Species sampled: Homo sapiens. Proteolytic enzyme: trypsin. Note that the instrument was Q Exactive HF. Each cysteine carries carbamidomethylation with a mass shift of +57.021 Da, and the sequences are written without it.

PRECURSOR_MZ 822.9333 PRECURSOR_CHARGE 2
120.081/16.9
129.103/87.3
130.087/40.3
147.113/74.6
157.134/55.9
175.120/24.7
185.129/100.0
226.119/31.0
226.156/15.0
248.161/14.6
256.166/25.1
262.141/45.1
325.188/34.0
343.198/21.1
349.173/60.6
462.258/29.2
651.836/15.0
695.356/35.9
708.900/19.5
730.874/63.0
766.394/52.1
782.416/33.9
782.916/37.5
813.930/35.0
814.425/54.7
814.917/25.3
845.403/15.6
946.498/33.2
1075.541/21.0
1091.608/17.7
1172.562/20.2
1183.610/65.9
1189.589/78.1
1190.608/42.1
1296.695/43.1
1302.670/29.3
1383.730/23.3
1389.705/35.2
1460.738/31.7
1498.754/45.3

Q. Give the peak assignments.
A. 185.129 is b2; 129.103 is y1-H2O; 1189.589 is y10; 147.113 is y1; 1183.610 is b11; 730.874 is y13 2+; 349.173 is y3; 157.134 is a2; 814.425 is precursor-NH3 2+; 766.394 is y14 2+; 1498.754 is b14; 262.141 is y2; 1296.695 is b12; 130.087 is y1-NH3; 695.356 is y12 2+; 1389.705 is y12; 813.930 is precursor-H2O 2+; 325.188 is b4-H2O; 946.498 is y8; 1460.738 is y13; 1302.670 is y11; 462.258 is y4; 256.166 is b3; 1383.730 is b13; 343.198 is b4; 1075.541 is y9; 1172.562 is y10-NH3; 651.836 is y11 2+

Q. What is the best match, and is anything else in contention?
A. LAASLNEARQELSDK, confident, 99%

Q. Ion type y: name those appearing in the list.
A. y1, y2, y3, y4, y8, y9, y10, y11, y12, y13 and y14.